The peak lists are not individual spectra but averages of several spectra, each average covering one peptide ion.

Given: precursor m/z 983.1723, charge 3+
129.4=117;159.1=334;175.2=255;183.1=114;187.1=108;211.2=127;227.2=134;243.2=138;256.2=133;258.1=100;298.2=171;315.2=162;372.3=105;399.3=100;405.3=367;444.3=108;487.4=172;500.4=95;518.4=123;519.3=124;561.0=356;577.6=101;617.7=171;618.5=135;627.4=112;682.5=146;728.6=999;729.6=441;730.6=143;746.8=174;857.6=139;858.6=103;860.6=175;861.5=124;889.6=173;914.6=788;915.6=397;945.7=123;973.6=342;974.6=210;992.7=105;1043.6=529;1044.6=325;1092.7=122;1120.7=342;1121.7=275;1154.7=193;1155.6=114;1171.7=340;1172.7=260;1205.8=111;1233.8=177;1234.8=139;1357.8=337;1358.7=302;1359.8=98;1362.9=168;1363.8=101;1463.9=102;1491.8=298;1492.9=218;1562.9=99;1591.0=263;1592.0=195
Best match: RVPFTQMLFLEEVWQEGEPLITER, 0.99
Mods: none
Formula: C135H207N33O39S
Identified fragments: 175.2 = y(1), 405.3 = y(3), 518.4 = y(4), 728.6 = y(6), 857.6 = y(7), 914.6 = y(8), 1043.6 = y(9), 1171.7 = y(10), 1357.8 = y(11), 256.2 = b(2), 500.4 = b(4), 860.6 = b(7), 973.6 = b(8), 487.4 = b(8)^2, 1120.7 = b(9), 561.0 = b(9)^2, 1233.8 = b(10), 617.7 = b(10)^2, 1362.9 = b(11), 1491.8 = b(12), 746.8 = b(12)^2, 1591.0 = b(13), 1154.7 = y(10)-17, 1092.7 = a(9), 1205.8 = a(10), 159.1 = imm W, 729.6 = y(6) 13C, 861.5 = b(7) 13C, 915.6 = y(8) 13C, 974.6 = b(8) 13C, 1121.7 = b(9) 13C, 1155.6 = y(10)-17 13C, 1172.7 = y(10) 13C, 1234.8 = b(10) 13C, 1358.7 = y(11) 13C, 1363.8 = b(11) 13C, 1492.9 = b(12) 13C, 1592.0 = b(13) 13C

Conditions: The biological material was derived from Zea mays. Fragmentation mode: HCD. Fragments were measured at unit resolution, so match them within 0.5 m/z.